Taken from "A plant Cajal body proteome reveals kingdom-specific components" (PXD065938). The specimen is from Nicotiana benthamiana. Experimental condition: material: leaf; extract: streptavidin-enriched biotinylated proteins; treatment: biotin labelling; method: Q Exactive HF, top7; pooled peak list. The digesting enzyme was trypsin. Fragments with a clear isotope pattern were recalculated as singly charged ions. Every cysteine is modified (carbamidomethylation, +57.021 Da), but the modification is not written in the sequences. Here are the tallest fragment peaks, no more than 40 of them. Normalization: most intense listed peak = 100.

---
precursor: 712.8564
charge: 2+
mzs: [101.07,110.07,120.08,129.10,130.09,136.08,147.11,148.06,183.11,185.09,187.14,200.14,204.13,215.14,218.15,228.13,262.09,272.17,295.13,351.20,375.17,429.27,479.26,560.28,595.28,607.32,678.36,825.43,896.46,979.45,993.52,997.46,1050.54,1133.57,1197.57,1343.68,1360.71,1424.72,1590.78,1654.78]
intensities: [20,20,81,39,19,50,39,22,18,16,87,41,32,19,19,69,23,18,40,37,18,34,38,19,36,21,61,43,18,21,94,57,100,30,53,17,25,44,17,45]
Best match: LNM[+15.9949]GPAFAQGAFGK
Confidence: 99%
Calculated mass: 1423.6918 Da
Explained intensity: 58%
Bonds covered: 11 of 13
Measured neutral mass: 1423.698 Da
Annotated peaks:
| m/z | ion |
|---|---|
| 147.11 | y1 |
| 204.13 | y2 |
| 351.20 | y3 |
| 479.26 | y5 |
| 607.32 | y6 |
| 678.36 | y7 |
| 825.43 | y8 |
| 896.46 | y9 |
| 993.52 | y10 |
| 1050.54 | y11 |
| 1197.57 | y12 |
| 228.13 | b2 |
| 375.17 | b3 |
| 129.10 | y1-H2O |
| 130.09 | y1-NH3 |
| 1133.57 | y12-CH4SO |
| 200.14 | a2 |
| 262.09 | int NM[+15.9949] |
| 101.07 | imm(Q) |
| 120.08 | imm(F) |